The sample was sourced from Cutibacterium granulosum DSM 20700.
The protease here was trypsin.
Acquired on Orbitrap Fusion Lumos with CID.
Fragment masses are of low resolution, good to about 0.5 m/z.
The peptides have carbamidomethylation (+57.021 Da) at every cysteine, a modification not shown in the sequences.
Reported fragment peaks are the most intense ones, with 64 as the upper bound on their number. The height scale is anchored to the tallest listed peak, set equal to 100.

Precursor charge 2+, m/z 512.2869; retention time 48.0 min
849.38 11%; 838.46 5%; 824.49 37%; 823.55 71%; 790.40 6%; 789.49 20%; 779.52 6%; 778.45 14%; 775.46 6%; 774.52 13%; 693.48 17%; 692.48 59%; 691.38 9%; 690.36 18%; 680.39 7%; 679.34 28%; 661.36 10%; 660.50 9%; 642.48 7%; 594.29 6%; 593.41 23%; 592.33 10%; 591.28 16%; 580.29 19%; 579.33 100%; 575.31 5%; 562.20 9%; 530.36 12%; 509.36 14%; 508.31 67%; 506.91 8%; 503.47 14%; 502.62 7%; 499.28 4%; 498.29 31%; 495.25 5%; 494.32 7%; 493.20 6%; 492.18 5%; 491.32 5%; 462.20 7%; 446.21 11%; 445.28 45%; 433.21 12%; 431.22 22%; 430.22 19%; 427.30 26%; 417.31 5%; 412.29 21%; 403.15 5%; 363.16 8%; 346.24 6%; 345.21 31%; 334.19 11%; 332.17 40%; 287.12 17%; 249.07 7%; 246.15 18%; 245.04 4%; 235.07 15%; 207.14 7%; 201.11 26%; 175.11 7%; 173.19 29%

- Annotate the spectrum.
  y1 +R 175.11, y2 +A 246.15, y3 +V 345.21, y4 +Y 508.31, y5 +A 579.33, y6 +L 692.48, y7 +M 823.55, y7++ 412.29, b2 +SL 201.11, b3 +M 332.17, b4 +L 445.28, b6 +AY 679.34, b7 +V 778.45, b8 +A 849.38, y4-NH3 491.32, b4-H2O 427.30, b5-H2O 498.29, b6-H2O 661.36, a2 173.19, a4 417.31, precursor-H2O++ 503.47, b4 M+1 446.21, y4 M+1 509.36, y5 M+1 580.29, b6 M+1 680.39, y6 M+1 693.48, b7 M+1 779.52, y7 M+1 824.49

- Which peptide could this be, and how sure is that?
  SLMLAYVAR
Estimated confidence: 99%
Could also be: nothing close